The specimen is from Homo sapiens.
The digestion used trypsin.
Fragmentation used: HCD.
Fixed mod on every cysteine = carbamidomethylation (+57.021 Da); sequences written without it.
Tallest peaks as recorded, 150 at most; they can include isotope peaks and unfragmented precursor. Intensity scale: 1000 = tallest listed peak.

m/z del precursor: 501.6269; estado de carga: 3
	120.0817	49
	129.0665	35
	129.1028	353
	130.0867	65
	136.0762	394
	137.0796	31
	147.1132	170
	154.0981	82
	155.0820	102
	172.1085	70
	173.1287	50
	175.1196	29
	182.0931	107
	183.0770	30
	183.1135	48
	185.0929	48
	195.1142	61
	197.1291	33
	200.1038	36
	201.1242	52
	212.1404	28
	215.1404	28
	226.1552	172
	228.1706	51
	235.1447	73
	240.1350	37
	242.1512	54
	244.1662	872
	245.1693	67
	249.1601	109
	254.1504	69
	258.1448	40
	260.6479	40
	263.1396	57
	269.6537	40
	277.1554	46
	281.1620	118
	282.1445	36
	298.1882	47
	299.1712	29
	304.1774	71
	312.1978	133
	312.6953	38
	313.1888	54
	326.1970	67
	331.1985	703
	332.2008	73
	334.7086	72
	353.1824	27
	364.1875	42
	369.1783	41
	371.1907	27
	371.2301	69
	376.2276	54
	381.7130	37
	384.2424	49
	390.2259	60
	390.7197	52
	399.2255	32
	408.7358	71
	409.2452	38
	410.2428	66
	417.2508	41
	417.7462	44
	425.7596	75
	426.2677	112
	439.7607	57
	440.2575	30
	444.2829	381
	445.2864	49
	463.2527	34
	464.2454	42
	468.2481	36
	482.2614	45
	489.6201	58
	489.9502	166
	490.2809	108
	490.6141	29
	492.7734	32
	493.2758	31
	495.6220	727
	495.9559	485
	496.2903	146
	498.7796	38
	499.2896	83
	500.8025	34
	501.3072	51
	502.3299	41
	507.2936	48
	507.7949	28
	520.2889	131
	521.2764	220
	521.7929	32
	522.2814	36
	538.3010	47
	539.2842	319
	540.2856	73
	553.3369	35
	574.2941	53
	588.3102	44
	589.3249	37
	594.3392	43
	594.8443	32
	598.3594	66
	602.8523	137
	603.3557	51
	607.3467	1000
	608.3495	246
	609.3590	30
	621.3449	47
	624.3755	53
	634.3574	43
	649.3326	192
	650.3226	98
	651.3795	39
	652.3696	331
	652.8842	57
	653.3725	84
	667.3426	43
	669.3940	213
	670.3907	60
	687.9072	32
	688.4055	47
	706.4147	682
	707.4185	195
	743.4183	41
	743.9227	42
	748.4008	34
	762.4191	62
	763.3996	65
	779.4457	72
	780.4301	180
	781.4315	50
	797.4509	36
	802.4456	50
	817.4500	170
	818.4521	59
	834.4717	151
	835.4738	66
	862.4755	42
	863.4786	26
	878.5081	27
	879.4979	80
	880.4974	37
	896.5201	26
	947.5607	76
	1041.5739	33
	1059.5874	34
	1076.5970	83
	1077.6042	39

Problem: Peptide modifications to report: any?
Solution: No modification to report.

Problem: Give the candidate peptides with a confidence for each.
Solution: QAVKELQVYISPK (firm, 99%)

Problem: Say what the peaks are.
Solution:
129.1028	y1-H2O
130.0867	y1-NH3
136.0762	immonium Y
137.0796	immonium Y iso1
147.1132	y1
172.1085	a2
173.1287	int(IS-CO)
182.0931	b2-H2O
183.0770	b2-NH3
183.1135	int(IS-H2O)
185.0929	int(SP)
200.1038	b2
201.1242	int(IS)
226.1552	y2-H2O
228.1706	int(VK)
235.1447	int(VY-CO)
240.1350	int(KE-H2O)
242.1512	int(LQ)
244.1662	y2
245.1693	y2 iso1
249.1601	int(YI-CO)
258.1448	int(KE)
263.1396	int(VY)
269.6537	b5-H2O++
277.1554	int(YI)
281.1620	b3-H2O
282.1445	b3-NH3
299.1712	b3
304.1774	y5++
313.1888	y3-H2O
326.1970	b6-H2O++
331.1985	y3
332.2008	y3 iso1
353.1824	int(ELQ-H2O)
364.1875	int(YIS)
371.1907	int(ELQ)
371.2301	int(KEL)
390.2259	b7-H2O++
390.7197	b7-NH3++
408.7358	y7-H2O++
410.2428	b4-NH3
426.2677	y4-H2O
439.7607	b8-H2O++
444.2829	y4
445.2864	y4 iso1
463.2527	int(VYIS)
495.6220	precursor-H2O+++
495.9559	precursor-H2O+++ iso1
496.2903	precursor-H2O+++ iso2
499.2896	int(KELQ)
538.3010	b5-H2O
539.2842	b5-NH3
540.2856	b5-NH3 iso1
594.3392	y10-NH3++
594.8443	y10-NH3++ iso1
602.8523	y10++
603.3557	y10++ iso1
607.3467	y5
608.3495	y5 iso1
621.3449	b11-H2O++
651.3795	b6-H2O
652.3696	b6-NH3
653.3725	b6-NH3 iso1
669.3940	b6
687.9072	y12++
688.4055	y6-H2O
706.4147	y6
707.4185	y6 iso1
779.4457	b7-H2O
780.4301	b7-NH3
781.4315	b7-NH3 iso1
797.4509	b7
817.4500	y7-NH3
818.4521	y7-NH3 iso1
834.4717	y7
835.4738	y7 iso1
878.5081	b8-H2O
879.4979	b8-NH3
880.4974	b8-NH3 iso1
896.5201	b8
947.5607	y8
1041.5739	b9-H2O
1059.5874	b9
1076.5970	y9
1077.6042	y9 iso1

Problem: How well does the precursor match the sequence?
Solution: theoretical_mz=501.6241; error=+5.6 ppm.